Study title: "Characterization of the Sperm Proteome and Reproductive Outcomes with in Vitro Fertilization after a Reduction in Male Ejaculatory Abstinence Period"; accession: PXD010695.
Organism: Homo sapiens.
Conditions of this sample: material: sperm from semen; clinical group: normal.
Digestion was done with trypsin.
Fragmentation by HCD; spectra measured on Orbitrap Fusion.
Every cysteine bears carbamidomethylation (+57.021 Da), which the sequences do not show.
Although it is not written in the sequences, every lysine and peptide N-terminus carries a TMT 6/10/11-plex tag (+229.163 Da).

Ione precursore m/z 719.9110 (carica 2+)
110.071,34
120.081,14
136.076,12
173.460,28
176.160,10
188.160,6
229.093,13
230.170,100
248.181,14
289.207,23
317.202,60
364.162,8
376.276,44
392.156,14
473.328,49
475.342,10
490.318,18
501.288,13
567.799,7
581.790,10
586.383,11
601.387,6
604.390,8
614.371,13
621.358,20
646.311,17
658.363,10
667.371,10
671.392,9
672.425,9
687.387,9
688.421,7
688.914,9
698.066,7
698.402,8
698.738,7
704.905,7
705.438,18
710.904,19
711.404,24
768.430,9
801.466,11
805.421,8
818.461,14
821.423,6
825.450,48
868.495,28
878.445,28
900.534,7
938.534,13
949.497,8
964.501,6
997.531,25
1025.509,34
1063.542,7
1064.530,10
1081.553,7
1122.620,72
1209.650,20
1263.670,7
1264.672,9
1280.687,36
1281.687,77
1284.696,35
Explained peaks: 376.276 [y1], 490.318 [y2], 621.358 [y3], 768.430 [y4], 825.450 [y5], 938.534 [y6], 1122.620 [y8], 317.202 [b1], 501.288 [b3], 614.371 [b4], 671.392 [b5], 818.461 [b6], 949.497 [b7], 1063.542 [b8], 289.207 [a1], 710.904 [parent-18^2], 120.081 [Imm-F], 230.170 [intact tag], 711.404 [parent-18^2 M+1]
Putative peptide: SPSIGFMNK
Confidence in the match: secure, 99%
Mods: only the fixed ones | Precursor mass error: +1.3 ppm | Explained intensity: 43% | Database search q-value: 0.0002 | Protein: Ubiquitin-conjugating enzyme E2 H (UBE2H, P62256) | Location: 65-73 | Taxon: Homo sapiens | Measured neutral mass: 1437.807 Da